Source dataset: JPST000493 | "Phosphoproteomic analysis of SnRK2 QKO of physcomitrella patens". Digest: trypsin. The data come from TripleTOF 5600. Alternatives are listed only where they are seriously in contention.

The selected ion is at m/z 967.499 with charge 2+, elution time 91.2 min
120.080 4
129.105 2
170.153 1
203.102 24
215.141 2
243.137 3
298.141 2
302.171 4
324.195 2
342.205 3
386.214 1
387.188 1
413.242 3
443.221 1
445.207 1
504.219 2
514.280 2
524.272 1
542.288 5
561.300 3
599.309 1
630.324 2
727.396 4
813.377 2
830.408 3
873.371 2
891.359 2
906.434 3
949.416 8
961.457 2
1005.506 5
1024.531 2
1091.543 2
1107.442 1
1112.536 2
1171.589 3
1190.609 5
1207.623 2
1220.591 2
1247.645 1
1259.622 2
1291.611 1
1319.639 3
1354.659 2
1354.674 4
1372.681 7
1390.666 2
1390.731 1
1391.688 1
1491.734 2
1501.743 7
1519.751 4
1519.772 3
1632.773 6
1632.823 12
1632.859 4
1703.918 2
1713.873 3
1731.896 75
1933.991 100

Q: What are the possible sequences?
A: ELVAEGKPEAFGGSFLVPS - 99%

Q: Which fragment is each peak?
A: y2 at 203.102, y3 at 302.171, y12 at 1207.623, b2 at 243.137, b3 at 342.205, b4 at 413.242, b5 at 542.288, b6 at 599.309, b7 at 727.396, b10 at 1024.531, b11 at 1171.589, b14 at 1372.681, b15 at 1519.751, b16 at 1632.823, b17 at 1731.896, b3-H2O at 324.195, b5-H2O at 524.272, b14-H2O at 1354.659, b15-H2O at 1501.743, b17-H2O at 1713.873, a2 at 215.141, a17 at 1703.918, prec at 1933.991, int. PEA at 298.141, int. PEAF at 445.207, F immonium at 120.080

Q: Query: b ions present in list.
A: b2, b3, b4, b5, b6, b7, b10, b11, b14, b15, b16 and b17.